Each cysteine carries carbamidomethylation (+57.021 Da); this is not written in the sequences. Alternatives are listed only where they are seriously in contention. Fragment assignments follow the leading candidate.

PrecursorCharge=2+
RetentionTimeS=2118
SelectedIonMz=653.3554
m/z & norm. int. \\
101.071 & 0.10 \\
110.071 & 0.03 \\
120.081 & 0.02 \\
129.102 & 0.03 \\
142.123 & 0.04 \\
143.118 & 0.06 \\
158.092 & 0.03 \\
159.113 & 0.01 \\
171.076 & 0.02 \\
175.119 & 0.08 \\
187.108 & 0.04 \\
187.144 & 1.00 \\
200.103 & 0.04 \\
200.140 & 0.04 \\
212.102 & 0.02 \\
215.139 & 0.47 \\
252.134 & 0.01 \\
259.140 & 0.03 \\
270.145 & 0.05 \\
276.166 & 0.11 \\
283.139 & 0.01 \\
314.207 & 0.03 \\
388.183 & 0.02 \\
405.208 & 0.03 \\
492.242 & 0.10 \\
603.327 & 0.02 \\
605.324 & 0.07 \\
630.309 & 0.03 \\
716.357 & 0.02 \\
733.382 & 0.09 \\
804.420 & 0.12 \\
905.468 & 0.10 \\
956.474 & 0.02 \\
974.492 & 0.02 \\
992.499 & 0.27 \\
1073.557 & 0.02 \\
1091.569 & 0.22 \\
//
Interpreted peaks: 101.071: Q immonium, 158.092: y1-NH3, 159.113: internal VS-CO, 175.119: y1, 187.108: internal VS, 187.144: a2, 200.103: internal AQ, 215.139: b2, 259.140: y2-NH3, 276.166: y2, 314.207: b3, 388.183: y3-NH3, 405.208: y3, 492.242: y4, 605.324: y5, 716.357: y6-NH3, 733.382: y6, 804.420: y7, 905.468: y8, 974.492: y9-H2O, 992.499: y9, 1073.557: y10-H2O, 1091.569: y10
Candidate sequences:
1. TIVSTAQISETR (prob. 0.99)
Calculated mass: 1304.6936 Da
Share of listed intensity explained: 88%
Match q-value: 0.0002
Protein match: Titin (Ttn, A2ASS6)
Location: 206-217
Taxon: Mus musculus
Observed mass: 1304.696 Da

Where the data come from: This one is from Mus musculus. Muscle homogenised in ammonium bicarbonate, desalted, RapiGest denaturation, TCEP reduction, iodoacetamide alkylation, overnight trypsin digestion; nano-LC (Ultimate 3000, 120 min) on Q Exactive, DDA top-10, HCD NCE 30. Sample conditions: strain: mdxmTR; material: skeletal muscle. For digestion, trypsin was used. The mass spectrometer used for acquisition was Q Exactive.